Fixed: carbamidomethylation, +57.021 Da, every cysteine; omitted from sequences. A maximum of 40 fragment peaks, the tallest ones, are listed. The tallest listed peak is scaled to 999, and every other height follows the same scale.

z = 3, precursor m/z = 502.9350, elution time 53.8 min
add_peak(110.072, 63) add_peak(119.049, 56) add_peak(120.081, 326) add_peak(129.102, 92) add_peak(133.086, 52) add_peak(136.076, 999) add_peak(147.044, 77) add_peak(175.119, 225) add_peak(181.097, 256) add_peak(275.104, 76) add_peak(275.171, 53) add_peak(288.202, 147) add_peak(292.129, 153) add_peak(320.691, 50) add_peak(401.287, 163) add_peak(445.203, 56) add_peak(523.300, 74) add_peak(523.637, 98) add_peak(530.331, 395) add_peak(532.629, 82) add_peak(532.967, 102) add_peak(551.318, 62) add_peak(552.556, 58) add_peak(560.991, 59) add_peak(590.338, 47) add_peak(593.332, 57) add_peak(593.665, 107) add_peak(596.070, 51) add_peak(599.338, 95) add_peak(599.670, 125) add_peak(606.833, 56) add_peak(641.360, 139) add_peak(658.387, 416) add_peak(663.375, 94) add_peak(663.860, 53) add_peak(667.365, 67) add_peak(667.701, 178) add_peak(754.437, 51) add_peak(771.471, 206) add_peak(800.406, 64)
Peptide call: YQDSK[+114.0429]LQEILR, probability 99%
PTMs: a diglycine remnant of ubiquitin on K5
Error: -0.4 ppm
Cleavages seen: 7 of 10
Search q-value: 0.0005
Protein: DNA dC->dU-editing enzyme APOBEC-3 (Apobec3, Q99J72)
Location: 199-209
Taxon: Mus musculus
Observed mass: 1505.783 Da
Order not shown by the fragments: Y1-Q2, D3-K5
Assignments:
add_peak(110.072, 63)(unassigned) add_peak(119.049, 56)(unassigned) add_peak(120.081, 326)(unassigned) add_peak(129.102, 92)(unassigned) add_peak(133.086, 52)(unassigned) add_peak(136.076, 999)(imm(Y)) add_peak(147.044, 77)(unassigned) add_peak(175.119, 225)(y1+) add_peak(181.097, 256)(unassigned) add_peak(275.104, 76)(b2-NH3+) add_peak(275.171, 53)(unassigned) add_peak(288.202, 147)(y2+) add_peak(292.129, 153)(b2+) add_peak(320.691, 50)(y5-H2O++) add_peak(401.287, 163)(y3+) add_peak(445.203, 56)(int(DSK[+114.0429])) add_peak(523.300, 74)(unassigned) add_peak(523.637, 98)(unassigned) add_peak(530.331, 395)(y4+) add_peak(532.629, 82)(unassigned) add_peak(532.967, 102)(unassigned) add_peak(551.318, 62)(unassigned) add_peak(552.556, 58)(unassigned) add_peak(560.991, 59)(unassigned) add_peak(590.338, 47)(unassigned) add_peak(593.332, 57)(unassigned) add_peak(593.665, 107)(unassigned) add_peak(596.070, 51)(unassigned) add_peak(599.338, 95)(y9-H2O++) add_peak(599.670, 125)(unassigned) add_peak(606.833, 56)(unassigned) add_peak(641.360, 139)(y5-NH3+) add_peak(658.387, 416)(y5+) add_peak(663.375, 94)(unassigned) add_peak(663.860, 53)(y10-NH3++) add_peak(667.365, 67)(unassigned) add_peak(667.701, 178)(unassigned) add_peak(754.437, 51)(y6-NH3+) add_peak(771.471, 206)(y6+) add_peak(800.406, 64)(unassigned)

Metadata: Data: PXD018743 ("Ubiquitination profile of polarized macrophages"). The specimen is from Mus musculus. Cleaved with trypsin. The instrument was Q Exactive, and the fragmentation method was HCD.